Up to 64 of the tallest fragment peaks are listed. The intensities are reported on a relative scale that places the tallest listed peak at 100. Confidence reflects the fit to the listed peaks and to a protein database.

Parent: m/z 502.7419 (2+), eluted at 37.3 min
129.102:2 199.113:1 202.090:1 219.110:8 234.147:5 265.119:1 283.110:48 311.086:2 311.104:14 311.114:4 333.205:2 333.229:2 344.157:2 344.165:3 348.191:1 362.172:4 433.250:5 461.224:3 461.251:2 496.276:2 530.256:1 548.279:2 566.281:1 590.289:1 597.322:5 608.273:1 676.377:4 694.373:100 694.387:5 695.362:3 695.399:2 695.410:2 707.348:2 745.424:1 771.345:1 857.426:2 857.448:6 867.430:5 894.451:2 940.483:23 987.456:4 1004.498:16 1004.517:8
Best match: M(ox)YPTYVSK (very high, 99%)
Molecular formula: C46H69N9O14S; Monoisotopic mass: 1003.4685 Da; Mass error: +0.8 ppm; From protein: Phosphotransferase (D915_000577, A0A4E0RNQ8); Residues: 110-117; Taxon: Fasciola hepatica; Measured neutral mass: 1003.469 Da
Interpreted peaks: 234.147 is y2, 496.276 is y4, 597.322 is y5, 694.373 is y6, 857.448 is y7, 311.104 is b2, 771.345 is b6, 129.102 is y1-H2O, 676.377 is y6-H2O, 608.273 is b5-CH4SO, 283.110 is a2, 265.119 is internal-TY, 362.172 is internal-YPT

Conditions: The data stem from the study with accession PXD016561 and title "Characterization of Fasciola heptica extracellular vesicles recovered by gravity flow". The biological source of the sample is Fasciola hepatica. Experimental condition: material: extracellular vesicles from excretory-secretory products; time: adult stage, 5 h culture; extract: gravity flow dialysis isolation. Digestion was done with trypsin.